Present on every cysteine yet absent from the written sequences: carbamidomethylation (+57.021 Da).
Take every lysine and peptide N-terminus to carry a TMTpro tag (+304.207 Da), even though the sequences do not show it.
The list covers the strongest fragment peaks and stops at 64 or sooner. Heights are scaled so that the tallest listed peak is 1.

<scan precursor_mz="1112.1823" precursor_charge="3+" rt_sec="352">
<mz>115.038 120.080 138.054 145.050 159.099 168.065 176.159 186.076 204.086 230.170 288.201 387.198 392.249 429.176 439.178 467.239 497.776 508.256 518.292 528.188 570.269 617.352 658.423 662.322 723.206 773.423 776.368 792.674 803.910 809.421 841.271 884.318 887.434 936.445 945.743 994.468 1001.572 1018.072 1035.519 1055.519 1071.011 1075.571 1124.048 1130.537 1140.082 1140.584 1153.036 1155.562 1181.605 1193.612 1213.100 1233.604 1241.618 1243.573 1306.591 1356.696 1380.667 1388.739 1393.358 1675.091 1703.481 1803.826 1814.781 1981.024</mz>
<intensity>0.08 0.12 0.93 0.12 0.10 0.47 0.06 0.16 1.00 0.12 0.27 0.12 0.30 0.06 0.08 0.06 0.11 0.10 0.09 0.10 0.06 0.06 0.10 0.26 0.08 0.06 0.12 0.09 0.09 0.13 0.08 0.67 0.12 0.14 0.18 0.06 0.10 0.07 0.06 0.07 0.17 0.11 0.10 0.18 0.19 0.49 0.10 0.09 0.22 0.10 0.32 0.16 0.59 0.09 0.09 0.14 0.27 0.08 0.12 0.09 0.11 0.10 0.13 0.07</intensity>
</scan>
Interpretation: SPQTN[+1054.3700]GTTGVEQICVDIR picked at isotope +1
Certainty: probable, 90%
Modified residues: an N-glycan of composition HexNAc2Hex4 on N5; Explained intensity: 45%; Cleavages seen: 4 of 17; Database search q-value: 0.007; Source protein: Neuronal membrane glycoprotein M6-b (GPM6B, Q13491); Residues: 173-190; Order not fixed by the main ion series: P2-Q3, T4-I13, C14-D16, I17-R18
Assigned peaks: y(2) = 288.201, y(5) = 662.322, b(1) = 392.249, b(3) = 617.352, y(8)-NH3²⁺ = 508.256, y(16)-NH3²⁺ = 887.434, ox HexNAc fragment = 138.054, ox HexNAc-2H2O = 168.065, ox HexNAc-H2O = 186.076, ox HexNAc = 204.086, ox Hex2HexNAc = 528.188, Y0²⁺ = 1140.082, Y1²⁺ = 1241.618, Y0²⁺ 13C = 1140.584

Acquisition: This one is from Homo sapiens. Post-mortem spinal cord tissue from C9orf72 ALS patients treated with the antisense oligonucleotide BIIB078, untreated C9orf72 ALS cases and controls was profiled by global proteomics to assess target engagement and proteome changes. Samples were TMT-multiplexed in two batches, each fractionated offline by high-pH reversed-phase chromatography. Proteins were digested with trypsin. The mass spectrometer used was Orbitrap Astral, with HCD as the fragmentation method.